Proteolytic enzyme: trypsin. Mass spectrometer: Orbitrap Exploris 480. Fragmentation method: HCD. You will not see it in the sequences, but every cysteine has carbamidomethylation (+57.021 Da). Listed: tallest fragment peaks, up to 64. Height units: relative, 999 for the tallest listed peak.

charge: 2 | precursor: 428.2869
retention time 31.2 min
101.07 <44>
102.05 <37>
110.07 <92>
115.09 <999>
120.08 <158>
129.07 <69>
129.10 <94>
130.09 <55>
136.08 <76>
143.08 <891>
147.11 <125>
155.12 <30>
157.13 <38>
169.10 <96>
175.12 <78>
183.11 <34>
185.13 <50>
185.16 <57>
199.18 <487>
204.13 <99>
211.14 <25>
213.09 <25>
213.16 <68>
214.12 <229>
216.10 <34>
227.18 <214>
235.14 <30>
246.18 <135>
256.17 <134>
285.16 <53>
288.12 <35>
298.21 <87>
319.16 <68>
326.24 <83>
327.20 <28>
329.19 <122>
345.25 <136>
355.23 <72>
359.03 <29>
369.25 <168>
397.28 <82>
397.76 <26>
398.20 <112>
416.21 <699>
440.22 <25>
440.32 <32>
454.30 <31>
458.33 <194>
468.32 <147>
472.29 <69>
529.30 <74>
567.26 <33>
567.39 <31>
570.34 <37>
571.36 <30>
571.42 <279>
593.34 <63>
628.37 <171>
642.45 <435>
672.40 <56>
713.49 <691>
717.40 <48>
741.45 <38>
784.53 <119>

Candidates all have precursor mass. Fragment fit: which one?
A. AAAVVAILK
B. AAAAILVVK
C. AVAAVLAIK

Choice B, AAAAILVVK.

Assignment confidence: near certain
Peak identities:
y1 147.11
y2 246.18
y3 345.25
y4 458.33
y5 571.42
y6 642.45
y7 713.49
y8 784.53
b2 143.08
b3 214.12
b4 285.16
y1-H2O 129.10
y1-NH3 130.09
y4-H2O 440.32
a2 115.09
int. AI-CO 157.13
int. AI 185.13
int. LV-CO 185.16
int. IL-CO 199.18
int. LV 213.16
int. IL 227.18
int. AAI 256.17
int. AIL 298.21
int. ILV 326.24
int. AAAI 327.20
int. AAIL 369.25
int. AILV 397.28